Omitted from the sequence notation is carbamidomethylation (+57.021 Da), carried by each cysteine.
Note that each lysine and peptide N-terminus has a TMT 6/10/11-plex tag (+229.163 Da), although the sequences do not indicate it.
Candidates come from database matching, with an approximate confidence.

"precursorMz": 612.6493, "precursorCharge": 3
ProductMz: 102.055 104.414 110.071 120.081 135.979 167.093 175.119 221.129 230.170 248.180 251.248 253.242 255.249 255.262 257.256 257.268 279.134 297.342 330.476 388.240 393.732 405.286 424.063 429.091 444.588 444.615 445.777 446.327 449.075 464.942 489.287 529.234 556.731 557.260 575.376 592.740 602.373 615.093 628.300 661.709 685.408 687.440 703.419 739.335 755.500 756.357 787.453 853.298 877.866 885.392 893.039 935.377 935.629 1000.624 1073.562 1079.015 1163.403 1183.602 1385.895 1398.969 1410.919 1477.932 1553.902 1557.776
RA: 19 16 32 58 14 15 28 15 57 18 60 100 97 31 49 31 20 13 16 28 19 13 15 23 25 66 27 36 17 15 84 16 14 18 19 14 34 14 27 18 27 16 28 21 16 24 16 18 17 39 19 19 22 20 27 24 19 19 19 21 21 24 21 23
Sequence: TGTITTFEQAHNMR
P(correct): 99%
Mods: only the fixed ones
Elemental formula: C75[13C]4H127N22[15N]O25S
Theoretical neutral mass: 1834.9199 Da
Precursor mass error: +3.4 ppm
Bond coverage: 9 of 13
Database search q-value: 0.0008
Measured neutral mass: 1834.926 Da
Peak annotations: 489.287 b3, 120.081 imm F, 230.170 intact tag, 885.392 y7, 602.373 b4, 110.071 imm H, 175.119 y1, 388.240 b2, 703.419 b5, 628.300 y5, 685.408 b5-H2O, 756.357 y6, 739.335 y6-NH3, 279.134 y4++, 102.055 imm E, 557.260 y4

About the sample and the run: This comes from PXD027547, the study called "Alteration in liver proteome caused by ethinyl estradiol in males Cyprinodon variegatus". The sample under study is from Cyprinodon variegatus. The study asks how the synthetic estrogen ethinyl estradiol changes the liver proteome of adult male sheepshead minnow. Fish were exposed to 100 ng/L ethinyl estradiol or a DMSO solvent control for 7 days. Five pools per treatment, each of three fish, were labelled in one TMT10-plex set and split into 8 fractions. Cleaved with trypsin. Note that the instrument was LTQ Orbitrap Elite.